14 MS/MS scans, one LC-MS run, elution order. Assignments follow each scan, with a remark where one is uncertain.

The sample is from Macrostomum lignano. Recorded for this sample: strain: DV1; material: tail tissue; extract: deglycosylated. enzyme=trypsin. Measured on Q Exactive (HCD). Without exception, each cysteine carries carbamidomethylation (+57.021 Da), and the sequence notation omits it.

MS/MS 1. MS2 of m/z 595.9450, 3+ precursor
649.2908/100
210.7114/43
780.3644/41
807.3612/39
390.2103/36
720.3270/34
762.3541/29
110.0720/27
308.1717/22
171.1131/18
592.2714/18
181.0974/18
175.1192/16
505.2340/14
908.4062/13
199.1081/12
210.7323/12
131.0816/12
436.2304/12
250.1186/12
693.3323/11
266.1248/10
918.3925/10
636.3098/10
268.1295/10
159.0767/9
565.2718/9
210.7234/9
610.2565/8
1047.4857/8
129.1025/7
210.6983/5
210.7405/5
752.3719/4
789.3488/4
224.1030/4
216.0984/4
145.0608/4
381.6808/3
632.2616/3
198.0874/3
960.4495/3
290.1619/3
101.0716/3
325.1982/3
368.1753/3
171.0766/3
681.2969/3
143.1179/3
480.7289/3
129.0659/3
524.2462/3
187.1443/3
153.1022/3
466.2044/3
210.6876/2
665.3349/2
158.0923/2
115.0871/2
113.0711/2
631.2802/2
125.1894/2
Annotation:
ion	m/z
y1	175.1192
y3	390.2103
y4	505.2340
y5	592.2714
y6	649.2908
y7	720.3270
y8	807.3612
y9	908.4062
b2	171.1131
b3	308.1717
b4	436.2304
b5	565.2718
b6	636.3098
b7	693.3323
b8	780.3644
y1-NH3	158.0923
y6-H2O	631.2802
y6-NH3	632.2616
y8-H2O	789.3488
b2-H2O	153.1022
b3-H2O	290.1619
b8-H2O	762.3541
b8-H2O 2+	381.6808
b10-H2O	960.4495
b10-H2O 2+	480.7289
b11-H2O	1047.4857
b11-H2O 2+	524.2462
a2	143.1179
a7	665.3349
a8	752.3719
int. AG	129.0659
int. SA-CO	131.0816
int. GS	145.0608
int. SA	159.0767
int. PT-H2O	181.0974
int. SQ-H2O	198.0874
int. PT	199.1081
int. SQ	216.0984
int. HQ	266.1248
int. HQEA	466.2044
Q immonium	101.0716
H immonium	110.0720
Candidates, best first: {"AVHQEAGSPTSAGSDSQR at M+1": "99%"}
Modified residues: none
Share of listed intensity explained: 80%
Neutral mass: 1784.813 Da (M+1 peak)

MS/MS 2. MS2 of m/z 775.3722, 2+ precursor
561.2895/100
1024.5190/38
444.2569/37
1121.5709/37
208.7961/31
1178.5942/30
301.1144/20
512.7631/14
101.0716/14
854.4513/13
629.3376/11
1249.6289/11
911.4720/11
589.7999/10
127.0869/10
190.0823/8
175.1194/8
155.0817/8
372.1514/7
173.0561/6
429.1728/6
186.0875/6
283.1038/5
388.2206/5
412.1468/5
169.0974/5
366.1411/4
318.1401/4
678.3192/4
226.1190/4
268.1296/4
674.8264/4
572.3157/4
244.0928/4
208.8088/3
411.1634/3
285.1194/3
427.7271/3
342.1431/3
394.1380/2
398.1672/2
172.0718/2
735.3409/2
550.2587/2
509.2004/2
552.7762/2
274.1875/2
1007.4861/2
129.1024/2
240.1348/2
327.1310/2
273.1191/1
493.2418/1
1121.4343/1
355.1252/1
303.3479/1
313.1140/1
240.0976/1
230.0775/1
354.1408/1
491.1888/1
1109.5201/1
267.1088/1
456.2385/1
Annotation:
ion	m/z
y1	175.1194
y2	274.1875
y4	444.2569
y5	572.3157
y6	629.3376
y8	854.4513
y8 2+	427.7271
y9	911.4720
y9 2+	456.2385
y10	1024.5190
y10 2+	512.7631
y11	1121.5709
y11 2+	561.2895
y12	1178.5942
y12 2+	589.7999
y13	1249.6289
b2	173.0561
b3	301.1144
b4	372.1514
b5	429.1728
y10-NH3	1007.4861
y11-NH3 2+	552.7762
b3-H2O	283.1038
b4-H2O	354.1408
b4-NH3	355.1252
b5-H2O	411.1634
b5-NH3	412.1468
b6-NH3	509.2004
a3	273.1191
int. GP-CO	127.0869
int. GP	155.0817
int. GQ	186.0875
int. PQ	226.1190
int. GPP[Oxidation]	268.1296
int. PP[Oxidation]GPQ	493.2418
int. PP[Oxidation]GPQG	550.2587
Q immonium	101.0716
Candidates, best first: {"DGQAGPP[Oxidation]GPQGQP[Oxidation]GVR": "75%"}
Neutral mass: 1548.730 Da

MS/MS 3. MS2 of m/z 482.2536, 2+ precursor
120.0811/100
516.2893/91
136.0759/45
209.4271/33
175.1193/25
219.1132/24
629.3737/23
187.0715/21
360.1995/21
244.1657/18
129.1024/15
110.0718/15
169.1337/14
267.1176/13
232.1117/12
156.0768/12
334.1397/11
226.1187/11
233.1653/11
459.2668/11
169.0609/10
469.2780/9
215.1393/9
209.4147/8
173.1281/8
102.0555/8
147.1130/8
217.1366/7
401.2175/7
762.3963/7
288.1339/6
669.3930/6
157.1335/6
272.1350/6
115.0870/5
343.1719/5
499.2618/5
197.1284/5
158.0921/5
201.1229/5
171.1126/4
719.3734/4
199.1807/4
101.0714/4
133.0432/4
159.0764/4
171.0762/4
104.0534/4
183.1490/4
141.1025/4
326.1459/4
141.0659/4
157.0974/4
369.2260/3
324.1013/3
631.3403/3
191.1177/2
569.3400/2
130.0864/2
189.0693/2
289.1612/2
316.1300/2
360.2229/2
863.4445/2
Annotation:
ion	m/z
y1	175.1193
y2	289.1612
y3	360.1995
y4	459.2668
y5	516.2893
y6	629.3737
b2	187.0715
b3	334.1397
y1-NH3	158.0921
y2-NH3	272.1350
y3-NH3	343.1719
y5-NH3	499.2618
b2-H2O	169.0609
b3-H2O	316.1300
a1	102.0555
a2	159.0764
int. GV-CO	129.1024
int. GV	157.0974
int. IG	171.1126
F immonium	120.0811
Candidates, best first: {"EGFIGVANR at M+1": "90%"}
Modified residues: none
Share of listed intensity explained: 51%
Neutral mass: 962.493 Da (M+1 peak)

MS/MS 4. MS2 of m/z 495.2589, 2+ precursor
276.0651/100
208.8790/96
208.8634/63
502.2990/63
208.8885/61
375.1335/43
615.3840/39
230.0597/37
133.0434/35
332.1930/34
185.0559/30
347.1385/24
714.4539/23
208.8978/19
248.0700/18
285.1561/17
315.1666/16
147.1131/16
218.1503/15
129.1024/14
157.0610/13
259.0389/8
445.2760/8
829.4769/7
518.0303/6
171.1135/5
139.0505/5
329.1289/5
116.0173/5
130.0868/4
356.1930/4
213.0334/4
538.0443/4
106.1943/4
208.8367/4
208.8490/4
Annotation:
ion	m/z
y1	147.1131
y2	218.1503
y3	332.1930
y4	445.2760
y5	502.2990
y6	615.3840
y7	714.4539
y8	829.4769
b2	276.0651
b3	375.1335
y1-H2O	129.1024
y1-NH3	130.0868
y3-NH3	315.1666
a1	133.0434
a2	248.0700
a3	347.1385
int. LG	171.1135
int. GLN	285.1561
int. GLNA	356.1930
Candidates, best first: {"CDVLGLNAK": "99%"}
Modified residues: only the fixed ones
Share of listed intensity explained: 57%
Neutral mass: 988.503 Da

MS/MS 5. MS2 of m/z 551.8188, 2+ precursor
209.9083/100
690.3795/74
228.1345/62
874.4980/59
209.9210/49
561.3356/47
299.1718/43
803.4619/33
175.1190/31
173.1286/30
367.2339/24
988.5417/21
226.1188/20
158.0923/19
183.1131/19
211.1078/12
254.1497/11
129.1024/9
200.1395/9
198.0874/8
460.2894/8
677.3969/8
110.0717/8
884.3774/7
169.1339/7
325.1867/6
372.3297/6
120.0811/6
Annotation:
ion	m/z
y1	175.1190
y4	460.2894
y5	561.3356
y6	690.3795
y7	803.4619
y8	874.4980
y9	988.5417
b2	228.1345
b3	299.1718
y1-NH3	158.0923
b2-NH3	211.1078
a2	200.1395
Candidates, best first: {"INALETTLAR at M+1": "99%"}
Modified residues: none
Share of listed intensity explained: 57%
Neutral mass: 1101.623 Da (M+1 peak)

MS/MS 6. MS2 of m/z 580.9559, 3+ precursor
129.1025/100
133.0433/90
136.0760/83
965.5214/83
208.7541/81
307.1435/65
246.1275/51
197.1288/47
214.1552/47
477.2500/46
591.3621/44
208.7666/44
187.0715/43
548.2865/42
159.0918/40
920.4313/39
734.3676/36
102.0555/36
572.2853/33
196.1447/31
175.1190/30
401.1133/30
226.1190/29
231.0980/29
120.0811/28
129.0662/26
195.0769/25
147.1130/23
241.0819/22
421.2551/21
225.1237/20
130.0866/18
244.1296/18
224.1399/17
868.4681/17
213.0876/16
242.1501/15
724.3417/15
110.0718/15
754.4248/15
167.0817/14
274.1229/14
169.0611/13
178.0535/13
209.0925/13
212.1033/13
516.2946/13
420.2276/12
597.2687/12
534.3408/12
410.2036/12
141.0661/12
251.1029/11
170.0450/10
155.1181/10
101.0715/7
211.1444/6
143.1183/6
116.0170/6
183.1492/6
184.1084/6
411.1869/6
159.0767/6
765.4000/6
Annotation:
ion	m/z
y1	175.1190
y3	421.2551
y4	534.3408
y5	591.3621
y6	754.4248
y7	868.4681
y8	965.5214
b2-H2O	241.0819
b3-H2O	401.1133
a1	102.0555
a2	231.0980
F immonium	120.0811
C(cam) immonium	133.0433
Y immonium	136.0760
Candidates, best first: {"EECIDKPNYGLFVR at M+1": "99%"}
Modified residues: only the fixed ones
Share of listed intensity explained: 31%
Neutral mass: 1739.846 Da (M+1 peak)

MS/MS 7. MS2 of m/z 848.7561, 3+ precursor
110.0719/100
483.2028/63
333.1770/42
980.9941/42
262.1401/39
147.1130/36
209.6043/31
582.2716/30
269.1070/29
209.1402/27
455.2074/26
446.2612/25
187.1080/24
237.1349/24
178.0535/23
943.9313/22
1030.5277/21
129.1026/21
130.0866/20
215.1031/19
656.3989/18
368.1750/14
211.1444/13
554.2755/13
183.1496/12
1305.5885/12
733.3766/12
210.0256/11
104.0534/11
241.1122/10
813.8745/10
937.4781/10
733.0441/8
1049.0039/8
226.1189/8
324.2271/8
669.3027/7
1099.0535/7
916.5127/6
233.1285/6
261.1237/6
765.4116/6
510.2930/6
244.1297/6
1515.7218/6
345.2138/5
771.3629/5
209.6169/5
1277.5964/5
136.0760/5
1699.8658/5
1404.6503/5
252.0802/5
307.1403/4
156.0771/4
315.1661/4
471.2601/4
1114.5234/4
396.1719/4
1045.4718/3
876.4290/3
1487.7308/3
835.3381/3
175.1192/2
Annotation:
ion	m/z
y1	147.1130
y2	262.1401
y3	333.1770
y4	446.2612
y6	656.3989
y8	916.5127
y13 2+	765.4116
y17 2+	937.4781
y18 2+	980.9941
y19 2+	1030.5277
y20 2+	1099.0535
y20 3+	733.0441
b2	215.1031
b4	483.2028
b5	582.2716
b6	669.3027
b15 2+	813.8745
b17 2+	943.9313
b19 2+	1049.0039
y1-H2O	129.1026
y1-NH3	130.0866
y2-H2O	244.1297
y3-H2O	315.1661
a2	187.1080
a4	455.2074
a5	554.2755
int. PL-CO	183.1496
int. HV-CO	209.1402
int. PL	211.1444
int. PY-CO	233.1285
int. HV	237.1349
int. MH-CO	241.1122
int. PY	261.1237
int. MH	269.1070
int. PII	324.2271
int. VMH	368.1750
int. PLPY	471.2601
int. PIIAD	510.2930
M immonium	104.0534
H immonium	110.0719
Y immonium	136.0760
y20 3+ M+1	733.3766
Candidates, best first: {"DVMHVSGATDCSRPLPYPIIADK at M+2": "99%"}
Modified residues: only the fixed ones
Share of listed intensity explained: 84%
Neutral mass: 2543.246 Da (M+2 peak)

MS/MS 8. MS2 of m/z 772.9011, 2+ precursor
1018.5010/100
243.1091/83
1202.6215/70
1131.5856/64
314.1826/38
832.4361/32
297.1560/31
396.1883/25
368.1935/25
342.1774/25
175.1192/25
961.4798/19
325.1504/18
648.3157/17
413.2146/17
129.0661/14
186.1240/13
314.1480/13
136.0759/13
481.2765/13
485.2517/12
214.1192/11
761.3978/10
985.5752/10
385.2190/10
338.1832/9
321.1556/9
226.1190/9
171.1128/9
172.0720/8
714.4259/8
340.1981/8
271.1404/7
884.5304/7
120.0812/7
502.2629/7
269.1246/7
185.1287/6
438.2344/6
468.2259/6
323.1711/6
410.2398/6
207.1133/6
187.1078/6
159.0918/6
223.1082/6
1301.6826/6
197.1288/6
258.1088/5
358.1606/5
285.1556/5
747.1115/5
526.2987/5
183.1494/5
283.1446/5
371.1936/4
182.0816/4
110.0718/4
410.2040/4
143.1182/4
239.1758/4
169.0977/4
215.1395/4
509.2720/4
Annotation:
ion	m/z
y1	175.1192
y2	338.1832
y3	485.2517
y4	648.3157
y5	761.3978
y6	832.4361
y7	961.4798
y8	1018.5010
y9	1131.5856
y10	1202.6215
y11	1301.6826
b2	129.0661
b3	243.1091
b4	342.1774
b5	413.2146
b6	526.2987
y2-NH3	321.1556
y3-NH3	468.2259
b4-NH3	325.1504
b5-NH3	396.1883
b6-NH3	509.2720
a4	314.1826
a5	385.2190
int. VA-CO	143.1182
int. VA	171.1128
int. GN	172.0720
int. AL	185.1287
int. NV-CO	186.1240
int. NV	214.1192
int. GEA	258.1088
int. GNV	271.1404
int. NVA	285.1556
int. ALGE	371.1936
F immonium	120.0812
Y immonium	136.0759
Candidates, best first: {"AGNVALGEALYFYR at M+1": "99%"}
Modified residues: none
Share of listed intensity explained: 76%
Neutral mass: 1543.788 Da (M+1 peak)

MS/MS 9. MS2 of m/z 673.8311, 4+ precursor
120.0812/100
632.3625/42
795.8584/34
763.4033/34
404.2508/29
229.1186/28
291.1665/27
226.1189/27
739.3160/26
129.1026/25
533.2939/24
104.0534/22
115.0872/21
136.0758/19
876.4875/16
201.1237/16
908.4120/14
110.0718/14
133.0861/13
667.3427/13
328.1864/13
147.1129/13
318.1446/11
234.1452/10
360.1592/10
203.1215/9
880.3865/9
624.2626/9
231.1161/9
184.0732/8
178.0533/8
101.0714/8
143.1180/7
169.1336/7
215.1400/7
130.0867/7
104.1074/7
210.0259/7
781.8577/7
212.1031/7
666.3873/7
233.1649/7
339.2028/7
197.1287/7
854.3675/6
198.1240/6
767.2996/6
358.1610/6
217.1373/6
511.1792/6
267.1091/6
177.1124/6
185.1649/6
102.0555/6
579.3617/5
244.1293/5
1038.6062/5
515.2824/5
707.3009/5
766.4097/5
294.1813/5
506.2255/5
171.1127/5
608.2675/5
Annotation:
ion	m/z
y1	147.1129
y2	234.1452
y3	291.1665
y4	404.2508
y5	533.2939
y6	632.3625
y7	763.4033
y8	876.4875
b4	506.2255
b7	707.3009
b8	854.3675
b13 2+	739.3160
b14 2+	795.8584
b16 2+	908.4120
y1-H2O	129.1026
y1-NH3	130.0867
y5-H2O	515.2824
int. IG-CO	143.1180
int. IG	171.1127
int. PQ-CO	198.1240
int. ID-CO	201.1237
int. MV-CO	203.1215
int. PQ	226.1189
int. ID	229.1186
int. MV	231.1161
int. DK	244.1293
int. EH	267.1091
int. LPQ	339.2028
int. IDE	358.1610
int. MVE	360.1592
int. DEHE	511.1792
Q immonium	101.0714
E immonium	102.0555
M immonium	104.0534
H immonium	110.0718
F immonium	120.0812
Candidates, best first: {"FDKDGSGFIDEHELPQLMVEIGSK at M+1": "99%"}
Modified residues: none
Share of listed intensity explained: 72%
Neutral mass: 2691.295 Da (M+1 peak)

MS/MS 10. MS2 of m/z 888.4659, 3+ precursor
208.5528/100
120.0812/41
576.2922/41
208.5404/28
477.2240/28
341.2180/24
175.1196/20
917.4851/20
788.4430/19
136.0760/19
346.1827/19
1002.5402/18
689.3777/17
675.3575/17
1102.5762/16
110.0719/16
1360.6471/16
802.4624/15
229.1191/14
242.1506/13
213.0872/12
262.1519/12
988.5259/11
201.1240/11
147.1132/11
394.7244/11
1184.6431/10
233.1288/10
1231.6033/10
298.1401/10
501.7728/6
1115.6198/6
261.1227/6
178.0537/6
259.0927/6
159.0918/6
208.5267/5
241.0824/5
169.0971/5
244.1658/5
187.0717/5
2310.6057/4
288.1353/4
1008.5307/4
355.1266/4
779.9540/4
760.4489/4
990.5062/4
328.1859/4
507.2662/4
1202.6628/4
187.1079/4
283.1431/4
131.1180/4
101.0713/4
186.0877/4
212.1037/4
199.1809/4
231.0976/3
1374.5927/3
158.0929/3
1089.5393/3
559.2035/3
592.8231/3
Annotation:
ion	m/z
y1	175.1196
y3	346.1827
y4	477.2240
y5	576.2922
y6	689.3777
y7	802.4624
y8	917.4851
y9	988.5259
y10	1102.5762
y11	1231.6033
y12	1360.6471
b6	507.2662
b8	675.3575
b9	788.4430
b9 2+	394.7244
b11	1002.5402
b11 2+	501.7728
b12	1115.6198
b13	1202.6628
y1-NH3	158.0929
b13-H2O	1184.6431
b13-H2O 2+	592.8231
a9	760.4489
int. PA	169.0971
int. NA	186.0877
int. AD	187.0717
int. SV	187.1079
int. LS	201.1240
int. DL	229.1191
int. EE-CO	231.0976
int. EE-H2O	241.0824
int. EE	259.0927
int. VMG	288.1353
int. LVD	328.1859
H immonium	110.0719
Candidates, best first: {"IAHGAGPALVDLSVEENADLIVMGNR at M+2": "99%"}
Modified residues: none
Share of listed intensity explained: 53%
Neutral mass: 2662.376 Da (M+2 peak)

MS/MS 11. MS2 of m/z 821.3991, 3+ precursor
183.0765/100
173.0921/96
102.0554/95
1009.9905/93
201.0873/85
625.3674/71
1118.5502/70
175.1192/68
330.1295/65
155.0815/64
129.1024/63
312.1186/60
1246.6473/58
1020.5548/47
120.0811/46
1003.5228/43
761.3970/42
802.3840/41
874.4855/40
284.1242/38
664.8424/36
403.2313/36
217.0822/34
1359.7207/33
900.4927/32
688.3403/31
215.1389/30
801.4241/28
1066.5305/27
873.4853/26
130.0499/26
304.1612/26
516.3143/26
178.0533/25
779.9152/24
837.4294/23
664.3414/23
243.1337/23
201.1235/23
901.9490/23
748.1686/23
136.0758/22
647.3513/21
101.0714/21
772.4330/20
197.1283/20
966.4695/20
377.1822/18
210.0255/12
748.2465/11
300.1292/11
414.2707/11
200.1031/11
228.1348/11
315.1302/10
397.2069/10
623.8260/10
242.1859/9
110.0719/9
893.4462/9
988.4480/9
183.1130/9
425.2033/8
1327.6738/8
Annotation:
ion	m/z
y1	175.1192
y2	304.1612
y3	403.2313
y4	516.3143
y5	647.3513
y6	761.3970
y7	874.4855
y8	1003.5228
y9	1118.5502
y10	1246.6473
y10 2+	623.8260
y11	1359.7207
y13 2+	779.9152
y14 2+	837.4294
y15 2+	901.9490
y16 2+	966.4695
y17 2+	1009.9905
y18 2+	1066.5305
b2	201.0873
b3	330.1295
y15-NH3 2+	893.4462
b2-H2O	183.0765
b3-H2O	312.1186
b4-H2O	425.2033
a1	102.0554
a2	173.0921
int. LS-H2O	183.1130
int. AQ	200.1031
int. LS	201.1235
int. EL-CO	215.1389
int. SE	217.0822
int. LN	228.1348
int. LK	242.1859
int. EL	243.1337
int. DAQ	315.1302
Q immonium	101.0714
Candidates, best first: {"EAELSEEDAQLKDELNMLVER at M+1": "99%"}
Modified residues: none
Share of listed intensity explained: 64%
Neutral mass: 2461.175 Da (M+1 peak)

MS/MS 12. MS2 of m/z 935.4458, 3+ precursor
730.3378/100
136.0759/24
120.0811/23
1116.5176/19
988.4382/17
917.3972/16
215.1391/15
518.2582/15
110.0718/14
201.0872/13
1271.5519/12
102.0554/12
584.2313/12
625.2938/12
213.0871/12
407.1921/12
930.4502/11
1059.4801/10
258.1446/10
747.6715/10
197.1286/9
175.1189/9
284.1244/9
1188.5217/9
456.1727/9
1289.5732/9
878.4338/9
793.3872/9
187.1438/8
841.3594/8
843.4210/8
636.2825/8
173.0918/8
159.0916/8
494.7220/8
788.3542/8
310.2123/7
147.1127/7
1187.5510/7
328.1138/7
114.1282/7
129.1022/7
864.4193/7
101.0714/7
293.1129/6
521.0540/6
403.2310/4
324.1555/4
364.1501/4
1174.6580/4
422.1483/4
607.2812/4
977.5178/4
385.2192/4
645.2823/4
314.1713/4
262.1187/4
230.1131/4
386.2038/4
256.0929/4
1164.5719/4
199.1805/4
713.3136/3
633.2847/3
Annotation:
ion	m/z
y1	147.1127
y3	403.2310
y4	518.2582
y5	633.2847
y6	730.3378
y7	843.4210
y8	930.4502
y10	1116.5176
y11	1187.5510
b6	625.2938
b7	788.3542
b8	917.3972
b9	988.4382
b9 2+	494.7220
b10	1059.4801
b11	1188.5217
b12	1289.5732
b12 2+	645.2823
y1-H2O	129.1022
y2-NH3	258.1446
y3-H2O	385.2192
y3-NH3	386.2038
y6-NH3	713.3136
y16-NH3 2+	864.4193
b6-H2O	607.2812
b12-H2O	1271.5519
b12-H2O 2+	636.2825
int. TA	173.0918
int. TL-CO	187.1438
int. TL-H2O	197.1286
int. EA	201.0872
int. PD	213.0871
int. TL	215.1391
int. TAG	230.1131
int. YE	293.1129
int. PDD	328.1138
int. YEA	364.1501
int. PDDQ	456.1727
int. PDDQQ	584.2313
Q immonium	101.0714
E immonium	102.0554
H immonium	110.0718
Y immonium	136.0759
Candidates, best first: {"ASHDTLYEAAETLLTAGESIPDDQQK at M+1": "99%"}
Modified residues: none
Share of listed intensity explained: 77%
Neutral mass: 2803.316 Da (M+1 peak)

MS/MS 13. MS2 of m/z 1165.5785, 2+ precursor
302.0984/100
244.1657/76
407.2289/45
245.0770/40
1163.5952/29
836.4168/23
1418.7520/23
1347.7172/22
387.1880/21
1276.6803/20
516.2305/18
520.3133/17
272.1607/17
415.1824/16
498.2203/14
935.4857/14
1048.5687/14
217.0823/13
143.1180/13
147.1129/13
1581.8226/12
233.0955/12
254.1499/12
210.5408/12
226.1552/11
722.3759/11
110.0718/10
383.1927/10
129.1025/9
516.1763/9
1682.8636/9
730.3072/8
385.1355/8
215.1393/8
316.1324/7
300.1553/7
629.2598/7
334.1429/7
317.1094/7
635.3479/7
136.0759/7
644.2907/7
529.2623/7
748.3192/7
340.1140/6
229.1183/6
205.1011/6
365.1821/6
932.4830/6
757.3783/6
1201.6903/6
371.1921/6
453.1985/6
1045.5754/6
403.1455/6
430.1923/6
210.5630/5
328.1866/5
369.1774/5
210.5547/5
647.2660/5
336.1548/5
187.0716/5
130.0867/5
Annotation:
ion	m/z
y1	147.1129
y2	244.1657
y3	407.2289
y4	520.3133
y6	722.3759
y7	836.4168
y8	935.4857
y9	1048.5687
y10	1163.5952
y11	1276.6803
y12	1347.7172
y13	1418.7520
y14	1581.8226
y15	1682.8636
b2	245.0770
b3	302.0984
b4	415.1824
b5	516.2305
b6	647.2660
b7	748.3192
y1-H2O	129.1025
y1-NH3	130.0867
y2-H2O	226.1552
b5-H2O	498.2203
b6-H2O	629.2598
b7-H2O	730.3072
a2	217.0823
a4	387.1880
int. EG	187.0716
int. TM-CO	205.1011
int. IT	215.1393
int. ID	229.1183
int. TM	233.0955
int. GIT-H2O	254.1499
int. GIT	272.1607
int. EGI	300.1553
int. TMT-H2O	316.1324
int. NSD	317.1094
int. DLV	328.1866
int. TMT	334.1429
int. TYA	336.1548
int. AAID	371.1921
int. NSDI	430.1923
Y immonium	136.0759
Candidates, best first: {"DEGITMTYAAIDLVNSDIYPK at M+1": "90%"}
Modified residues: none
Share of listed intensity explained: 83%
Neutral mass: 2329.142 Da (M+1 peak)

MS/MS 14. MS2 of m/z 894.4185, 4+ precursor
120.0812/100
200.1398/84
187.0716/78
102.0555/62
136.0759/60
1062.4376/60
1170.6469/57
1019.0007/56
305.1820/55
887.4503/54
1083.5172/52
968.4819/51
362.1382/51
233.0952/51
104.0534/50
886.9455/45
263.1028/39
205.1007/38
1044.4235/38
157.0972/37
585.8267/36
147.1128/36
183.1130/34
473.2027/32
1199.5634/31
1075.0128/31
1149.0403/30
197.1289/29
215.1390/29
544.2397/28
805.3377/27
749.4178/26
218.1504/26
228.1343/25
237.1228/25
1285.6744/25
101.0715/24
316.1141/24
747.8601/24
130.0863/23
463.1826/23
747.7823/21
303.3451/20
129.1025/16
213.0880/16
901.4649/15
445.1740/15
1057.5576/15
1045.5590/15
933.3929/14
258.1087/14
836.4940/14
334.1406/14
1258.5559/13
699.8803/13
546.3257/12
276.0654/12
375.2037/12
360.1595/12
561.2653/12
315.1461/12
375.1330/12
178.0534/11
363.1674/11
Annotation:
ion	m/z
y1	147.1128
y2	218.1504
y3	305.1820
y5	546.3257
y8	901.4649
y9	1057.5576
y10	1170.6469
y10 2+	585.8267
y11	1285.6744
y12 2+	699.8803
y13 2+	749.4178
y15 2+	886.9455
y16 2+	968.4819
y17 2+	1019.0007
y18 2+	1083.5172
y19 2+	1149.0403
y20 2+	1199.5634
b2	228.1343
b3	375.2037
b5	561.2653
b7	805.3377
b9	933.3929
b10	1062.4376
y1-H2O	129.1025
y1-NH3	130.0863
y18-NH3 2+	1075.0128
b4-NH3	473.2027
b5-NH3	544.2397
b10-H2O	1044.4235
b12-H2O	1258.5559
a1	101.0715
a2	200.1398
int. DA	187.0716
int. IT-H2O	197.1289
int. TM-CO	205.1007
int. IT	215.1390
int. TM	233.0952
int. AGE	258.1087
int. FD	263.1028
int. CD	276.0654
int. DAE	316.1141
int. FDA	334.1406
int. TME	362.1382
int. CDV	375.1330
int. FDAE	463.1826
E immonium	102.0555
M immonium	104.0534
F immonium	120.0812
Y immonium	136.0759
y15 2+ M+1	887.4503
Candidates, best first: {"QVFDAEDAGEITMETYCDVLDIRPEELQSAK at M+2": "99%"}
Modified residues: only the fixed ones
Share of listed intensity explained: 87%
Neutral mass: 3573.645 Da (M+2 peak)